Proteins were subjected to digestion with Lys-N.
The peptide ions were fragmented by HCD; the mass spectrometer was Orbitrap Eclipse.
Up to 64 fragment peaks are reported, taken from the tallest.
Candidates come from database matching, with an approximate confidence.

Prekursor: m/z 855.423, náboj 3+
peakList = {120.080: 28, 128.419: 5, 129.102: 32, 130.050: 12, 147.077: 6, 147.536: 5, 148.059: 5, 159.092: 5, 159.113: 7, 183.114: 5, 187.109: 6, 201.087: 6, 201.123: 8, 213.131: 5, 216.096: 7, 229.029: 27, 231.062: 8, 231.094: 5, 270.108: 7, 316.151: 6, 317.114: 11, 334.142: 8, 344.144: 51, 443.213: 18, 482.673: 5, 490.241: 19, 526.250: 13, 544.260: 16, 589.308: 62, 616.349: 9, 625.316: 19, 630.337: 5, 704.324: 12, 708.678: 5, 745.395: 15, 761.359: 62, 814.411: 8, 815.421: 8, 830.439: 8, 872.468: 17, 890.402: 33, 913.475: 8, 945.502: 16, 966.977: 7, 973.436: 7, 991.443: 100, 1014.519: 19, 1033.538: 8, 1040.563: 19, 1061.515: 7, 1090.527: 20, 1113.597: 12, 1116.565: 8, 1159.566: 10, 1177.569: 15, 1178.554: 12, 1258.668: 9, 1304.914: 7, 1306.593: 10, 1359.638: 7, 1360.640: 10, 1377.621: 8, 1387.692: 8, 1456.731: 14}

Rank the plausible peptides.
DDLVTVKTPAFAESVTEGDVRWE
Probability correct: 99%

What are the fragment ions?
y8 at 991.443, y4 at 589.308, y6 at 761.359, b3 at 344.144, y7 at 890.402, imm F at 120.080, y9 at 1090.527, y3 at 490.241, b10 at 1040.563, b6-H2O at 625.316, b4 at 443.213, b8 at 872.468, b5 at 544.260, y10 at 1177.569, b14-H2O at 1456.731, b5-H2O at 526.250, y1-H2O at 130.050, y5 at 704.324, y11 at 1306.593, y12-H2O isotope at 1360.640, b12 at 1258.668, b2 at 231.062, int VT at 201.123, y2 at 334.142, y12 at 1377.621, b13 at 1387.692, int SV-CO at 159.113, y19++ at 1061.515, y12-H2O at 1359.638, y8-H2O at 973.436, a3 at 316.151, int AE at 201.087, int SV at 187.109, imm W at 159.092, y1 at 148.059, int VT-H2O at 183.114

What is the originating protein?
Dihydrolipoyllysine-residue succinyltransferase component of 2-oxoglutarate dehydrogenase complex, mitochondrial (DLST, P36957), residues 68 to 90.

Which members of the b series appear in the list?
b2, b3, b4, b5, b8, b10, b12 and b13.

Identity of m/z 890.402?
At m/z 890.402 the ion is y7, which denotes the last 7 residues (EGDVRWE), charge 1+.

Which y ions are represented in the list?
y1, y2, y3, y4, y5, y6, y7, y8, y9, y10, y11, y12 and y19.